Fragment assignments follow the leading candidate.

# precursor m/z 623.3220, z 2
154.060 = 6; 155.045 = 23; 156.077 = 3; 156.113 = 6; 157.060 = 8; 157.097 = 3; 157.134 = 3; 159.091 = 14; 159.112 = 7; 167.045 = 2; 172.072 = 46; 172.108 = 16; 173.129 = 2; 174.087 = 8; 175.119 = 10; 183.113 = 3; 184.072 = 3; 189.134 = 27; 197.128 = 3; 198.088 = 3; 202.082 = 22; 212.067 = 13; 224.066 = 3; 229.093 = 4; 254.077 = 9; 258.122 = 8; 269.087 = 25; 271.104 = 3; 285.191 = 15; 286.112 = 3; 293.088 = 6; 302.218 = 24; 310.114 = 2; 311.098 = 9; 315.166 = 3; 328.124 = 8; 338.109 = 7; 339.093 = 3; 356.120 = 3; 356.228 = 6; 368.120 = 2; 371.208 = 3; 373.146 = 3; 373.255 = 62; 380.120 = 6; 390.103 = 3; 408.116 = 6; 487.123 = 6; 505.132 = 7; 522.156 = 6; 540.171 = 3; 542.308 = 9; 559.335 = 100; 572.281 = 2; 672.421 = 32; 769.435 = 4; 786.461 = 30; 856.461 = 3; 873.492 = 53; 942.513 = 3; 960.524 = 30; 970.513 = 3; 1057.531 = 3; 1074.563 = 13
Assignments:
y1 +R[Methyl] 189.134
y2 +L 302.218
y3 +A 373.255
y4 +W 559.335
y5 +I 672.421
y6 +N 786.461
y7 +S 873.492
y8 +S 960.524
y9 +N 1074.563
b2 +GN 172.072
b3 +N 286.112
b4 +S 373.146
y1-NH3 172.108
y2-NH3 285.191
y3-NH3 356.228
y4-NH3 542.308
y6-NH3 769.435
y7-NH3 856.461
y8-H2O 942.513
y9-NH3 1057.531
b2-H2O 154.060
b2-NH3 155.045
b3-NH3 269.087
b4-NH3 356.120
a3 258.122
internal NS-CO 174.087
internal NS-H2O 184.072
internal NS 202.082
internal NN 229.093
internal SNI 315.166
internal IWA 371.208
imm(W) 159.091
Hits: {"GNNSSNIWALR[Methyl]": "fairly confident"}
Molecular formula: C53H84N18O17 | Precursor mass error: +2.6 ppm | Cleavages seen: 9 of 10 | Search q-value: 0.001 | Observed mass: 1244.629 Da

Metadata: Origin (species): Mus musculus. The digest was prepared with trypsin. Fragmentation was carried out by HCD, with Q Exactive as the instrument.